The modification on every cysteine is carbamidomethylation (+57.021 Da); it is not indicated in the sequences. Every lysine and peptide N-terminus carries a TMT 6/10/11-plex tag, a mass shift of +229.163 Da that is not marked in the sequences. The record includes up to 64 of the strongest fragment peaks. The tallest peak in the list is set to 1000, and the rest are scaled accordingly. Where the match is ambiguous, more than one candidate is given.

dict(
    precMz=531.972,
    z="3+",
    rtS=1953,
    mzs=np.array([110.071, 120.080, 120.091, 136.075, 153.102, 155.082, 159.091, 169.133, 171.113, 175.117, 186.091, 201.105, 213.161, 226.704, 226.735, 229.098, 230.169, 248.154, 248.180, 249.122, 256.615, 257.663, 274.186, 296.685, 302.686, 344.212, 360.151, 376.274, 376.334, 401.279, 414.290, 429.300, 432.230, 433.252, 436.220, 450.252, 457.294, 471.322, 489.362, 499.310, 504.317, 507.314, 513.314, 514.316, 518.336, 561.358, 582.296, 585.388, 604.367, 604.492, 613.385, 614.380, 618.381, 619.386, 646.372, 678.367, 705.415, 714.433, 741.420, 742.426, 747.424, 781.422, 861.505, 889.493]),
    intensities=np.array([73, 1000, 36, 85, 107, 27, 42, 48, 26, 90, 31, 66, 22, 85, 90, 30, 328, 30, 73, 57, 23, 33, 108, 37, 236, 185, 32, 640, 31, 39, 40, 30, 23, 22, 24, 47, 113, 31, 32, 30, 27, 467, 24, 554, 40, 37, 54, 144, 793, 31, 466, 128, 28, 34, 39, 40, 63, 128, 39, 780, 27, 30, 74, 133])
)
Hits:
#1 NLGVEFTPMK (confidence 99%)
Modifications: only the fixed ones
Share of listed intensity explained: 78%
Backbone bonds with an ion: 9 of 9
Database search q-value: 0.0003
Observed mass: 1592.894 Da
Fragment ions:
  120.080 Imm-F
  604.367 y3
  742.426 b5
  376.274 y1
  514.316 b3
  507.314 y2
  613.385 b4
  230.169 intact tag
  302.686 y3²⁺
  344.212 b1
  585.388 a4
  889.493 b6
  714.433 a5
  614.380 b4 iso1
  457.294 b2
  861.505 a6
  201.105 internal PM-CO
  705.415 y4
  249.122 internal FT
  229.098 internal PM
  429.300 a2
  171.113 internal LG

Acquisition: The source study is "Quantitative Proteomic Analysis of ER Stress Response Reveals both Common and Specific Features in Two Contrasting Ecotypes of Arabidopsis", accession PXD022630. Organism: Arabidopsis thaliana. Conditions of this sample: material: whole seedlings. Proteins were proteolysed with trypsin. How were the spectra acquired? On Q Exactive, using HCD.